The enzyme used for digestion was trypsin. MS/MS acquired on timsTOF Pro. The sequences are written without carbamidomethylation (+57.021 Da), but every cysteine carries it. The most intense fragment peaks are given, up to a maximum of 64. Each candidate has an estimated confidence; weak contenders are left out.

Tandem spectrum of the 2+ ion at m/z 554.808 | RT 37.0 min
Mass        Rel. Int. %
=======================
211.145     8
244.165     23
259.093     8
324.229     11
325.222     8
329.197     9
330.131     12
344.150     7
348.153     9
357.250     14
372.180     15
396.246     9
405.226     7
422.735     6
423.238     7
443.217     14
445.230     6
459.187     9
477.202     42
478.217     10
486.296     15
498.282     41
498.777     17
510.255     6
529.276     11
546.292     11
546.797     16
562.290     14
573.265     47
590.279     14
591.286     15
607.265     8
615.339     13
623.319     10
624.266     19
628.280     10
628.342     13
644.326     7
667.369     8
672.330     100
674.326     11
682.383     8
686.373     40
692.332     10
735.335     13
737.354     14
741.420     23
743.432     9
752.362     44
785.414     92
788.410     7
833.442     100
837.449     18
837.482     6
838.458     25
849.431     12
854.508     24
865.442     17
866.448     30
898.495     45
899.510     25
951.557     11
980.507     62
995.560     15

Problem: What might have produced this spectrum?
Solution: KFFAEQ[Deamidated]LPK, probability 99%

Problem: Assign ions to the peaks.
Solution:
| m/z | ion |
|---|---|
| 244.17 | y2 |
| 357.25 | y3 |
| 486.30 | y4 |
| 615.34 | y5 |
| 686.37 | y6 |
| 833.44 | y7 |
| 980.51 | y8 |
| 423.24 | b3 |
| 623.32 | b5 |
| 752.36 | b6 |
| 865.44 | b7 |
| 405.23 | b3-H2O |
| 735.34 | b6-NH3 |
| 837.45 | a7 |
| 546.29 | precursor-NH3^2+ |
| 330.13 | int AEQ[Deamidated] |
| 372.18 | int EQ[Deamidated]L |
| 443.22 | int AEQ[Deamidated]L |
| 477.20 | int FAEQ[Deamidated] |